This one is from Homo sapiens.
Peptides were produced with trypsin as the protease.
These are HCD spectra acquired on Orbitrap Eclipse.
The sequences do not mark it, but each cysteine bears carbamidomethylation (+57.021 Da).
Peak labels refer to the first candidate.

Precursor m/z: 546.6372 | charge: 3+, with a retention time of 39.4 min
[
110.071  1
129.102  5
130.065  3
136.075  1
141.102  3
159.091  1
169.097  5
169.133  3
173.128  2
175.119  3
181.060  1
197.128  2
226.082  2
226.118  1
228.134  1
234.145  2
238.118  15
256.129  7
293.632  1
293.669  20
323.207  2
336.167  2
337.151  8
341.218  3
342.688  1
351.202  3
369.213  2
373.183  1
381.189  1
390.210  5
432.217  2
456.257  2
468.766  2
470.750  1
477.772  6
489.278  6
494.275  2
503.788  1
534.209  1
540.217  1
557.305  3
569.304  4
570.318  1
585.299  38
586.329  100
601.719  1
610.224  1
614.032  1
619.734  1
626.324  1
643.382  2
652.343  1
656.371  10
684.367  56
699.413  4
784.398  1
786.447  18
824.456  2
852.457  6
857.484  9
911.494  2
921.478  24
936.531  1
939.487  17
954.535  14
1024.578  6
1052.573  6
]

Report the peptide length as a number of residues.
The peptide has 15 residues.

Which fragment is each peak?
internal PA-CO = 141.102, internal PA = 169.097, internal VP-CO = 169.133, y1 = 175.119, internal VP = 197.128, internal PAS-H2O = 238.118, internal PAS = 256.129, y5 2+ = 293.669, b6 2+ = 342.688, internal PASI = 369.213, y3-NH3 = 373.183, y3 = 390.210, b4 = 456.257, y9-H2O 2+ = 468.766, y9 2+ = 477.772, y4 = 489.278, a5 = 557.305, y5-NH3 = 569.304, b5 = 585.299, y5 = 586.329, a6 = 656.371, b6 = 684.367, y6 = 699.413, y7 = 786.447, b8 = 852.457, y8 = 857.484, a9 = 911.494, b9-H2O = 921.478, y9-H2O = 936.531, b9 = 939.487, y9 = 954.535, a10 = 1024.578, b10 = 1052.573

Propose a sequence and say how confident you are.
RDLAEVPASIPVNTR
Certainty: 0.99

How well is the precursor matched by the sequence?
m/z calculated: 546.6372. Resulting error: +0.1 ppm.

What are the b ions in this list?
b4, b5, b6, b8, b9 and b10.

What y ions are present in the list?
y1, y3, y4, y5, y6, y7, y8 and y9.